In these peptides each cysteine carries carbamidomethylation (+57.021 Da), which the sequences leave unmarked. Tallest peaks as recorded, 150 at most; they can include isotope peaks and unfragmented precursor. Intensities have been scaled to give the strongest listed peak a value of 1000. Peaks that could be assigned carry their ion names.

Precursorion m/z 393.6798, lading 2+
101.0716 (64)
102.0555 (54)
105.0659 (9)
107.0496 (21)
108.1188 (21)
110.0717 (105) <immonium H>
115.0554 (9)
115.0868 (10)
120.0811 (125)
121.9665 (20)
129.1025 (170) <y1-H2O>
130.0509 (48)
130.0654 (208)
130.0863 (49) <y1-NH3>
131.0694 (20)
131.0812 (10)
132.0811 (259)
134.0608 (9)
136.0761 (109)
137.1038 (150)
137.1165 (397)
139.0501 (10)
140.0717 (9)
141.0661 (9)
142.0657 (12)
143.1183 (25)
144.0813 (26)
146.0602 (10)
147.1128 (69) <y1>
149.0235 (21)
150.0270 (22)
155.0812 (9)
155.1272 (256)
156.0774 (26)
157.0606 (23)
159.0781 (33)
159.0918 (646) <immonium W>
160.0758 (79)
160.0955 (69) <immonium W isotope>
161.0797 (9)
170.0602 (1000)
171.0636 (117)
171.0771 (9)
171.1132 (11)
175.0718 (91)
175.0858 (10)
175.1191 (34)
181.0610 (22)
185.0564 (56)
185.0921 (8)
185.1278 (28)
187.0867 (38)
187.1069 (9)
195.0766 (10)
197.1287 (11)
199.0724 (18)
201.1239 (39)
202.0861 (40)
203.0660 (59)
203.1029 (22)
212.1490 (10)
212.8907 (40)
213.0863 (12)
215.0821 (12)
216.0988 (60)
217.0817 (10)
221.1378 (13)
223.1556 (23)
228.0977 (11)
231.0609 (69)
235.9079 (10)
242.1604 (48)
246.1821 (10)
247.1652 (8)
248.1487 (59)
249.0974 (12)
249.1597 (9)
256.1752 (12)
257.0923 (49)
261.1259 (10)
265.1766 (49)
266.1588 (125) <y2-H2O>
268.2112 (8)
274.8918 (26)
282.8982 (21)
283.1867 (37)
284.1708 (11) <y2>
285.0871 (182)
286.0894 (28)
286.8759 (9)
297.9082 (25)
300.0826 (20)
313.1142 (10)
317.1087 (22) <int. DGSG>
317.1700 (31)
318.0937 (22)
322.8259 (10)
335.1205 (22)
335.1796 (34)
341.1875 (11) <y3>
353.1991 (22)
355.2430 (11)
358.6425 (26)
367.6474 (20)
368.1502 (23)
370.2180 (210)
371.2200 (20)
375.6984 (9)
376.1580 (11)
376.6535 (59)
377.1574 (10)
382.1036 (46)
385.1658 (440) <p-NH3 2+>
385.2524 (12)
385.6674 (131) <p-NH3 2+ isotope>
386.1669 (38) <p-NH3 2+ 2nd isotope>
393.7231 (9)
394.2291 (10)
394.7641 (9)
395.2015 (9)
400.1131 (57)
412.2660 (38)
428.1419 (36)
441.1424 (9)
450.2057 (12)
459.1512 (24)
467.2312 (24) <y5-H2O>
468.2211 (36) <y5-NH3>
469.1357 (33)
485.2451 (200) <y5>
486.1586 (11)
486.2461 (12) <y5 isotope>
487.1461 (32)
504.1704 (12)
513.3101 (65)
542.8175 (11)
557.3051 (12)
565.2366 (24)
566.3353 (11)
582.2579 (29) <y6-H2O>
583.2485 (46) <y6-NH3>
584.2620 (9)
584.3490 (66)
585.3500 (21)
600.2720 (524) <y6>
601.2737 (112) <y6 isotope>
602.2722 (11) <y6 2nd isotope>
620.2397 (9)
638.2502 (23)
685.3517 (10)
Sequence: WDGSGHK (high)
PTMs: none | Mass error: -0.8 ppm | Explained intensity: 33% | Backbone bonds with an ion: 5 of 6 | Neutral mass: 785.345 Da | Residues the ladder does not order: G3-S4

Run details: The origin of the sample is Homo sapiens. Conditions of this sample: material: formalin-fixed paraffin-embedded tumor tissue; clinical group: diffuse large B-cell lymphoma; mixed: patient tumor and super-SILAC cell line standard; extract: tryptic peptides, strong anion exchange fractionation. Fragmentation by HCD.